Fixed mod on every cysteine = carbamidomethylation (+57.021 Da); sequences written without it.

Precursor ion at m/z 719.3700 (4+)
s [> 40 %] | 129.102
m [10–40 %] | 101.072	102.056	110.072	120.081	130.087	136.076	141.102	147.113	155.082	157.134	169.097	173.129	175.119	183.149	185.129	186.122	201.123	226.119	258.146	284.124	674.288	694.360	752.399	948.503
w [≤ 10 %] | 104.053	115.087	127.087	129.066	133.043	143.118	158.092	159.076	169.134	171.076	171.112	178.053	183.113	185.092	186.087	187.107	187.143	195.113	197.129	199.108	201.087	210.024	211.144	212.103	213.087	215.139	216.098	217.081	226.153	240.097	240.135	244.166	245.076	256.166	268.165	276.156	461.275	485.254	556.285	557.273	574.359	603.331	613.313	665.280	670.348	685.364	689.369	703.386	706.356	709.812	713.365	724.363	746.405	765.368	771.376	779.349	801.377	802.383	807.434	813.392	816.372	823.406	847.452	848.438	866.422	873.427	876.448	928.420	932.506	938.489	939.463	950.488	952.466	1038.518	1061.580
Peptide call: ALAPADLMEHHSGSQGPLLTTGDLGKEK as its M+1 isotope
Chance of being right: 90%
Alternatives: n/a
Mods: none
Calculated monoisotopic mass: 2872.4389 Da
Share of listed intensity explained: 39%
Bonds covered: 10 of 27
Protein match: Mediator of RNA polymerase II transcription subunit 1 (MED1, Q15648)
Residues: 940-967
Ions assigned: 101.072: imm(Q), 102.056: imm(E), 104.053: imm(M), 110.072: imm(H), 129.102: y1-H2O, 130.087: y1-NH3, 147.113: y1, 157.134: a2, 185.129: b2, 240.135: int. APA, 256.166: b3, 258.146: y2-H2O, 268.165: int. GPL, 276.156: y2, 284.124: int. PAD, 461.275: y4, 574.359: y5, 746.405: y7, 847.452: y8, 873.427: y25 3+, 948.503: y9, 1061.580: y10

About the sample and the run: The specimen is from Homo sapiens. Experimental condition: material: peripheral blood mononuclear cells; treatment: inflammatory stimulation; extract: nuclear proteins; method: Q Exactive LC-MS/MS. The proteins were cleaved with trypsin. The technique used to fragment the peptides was HCD.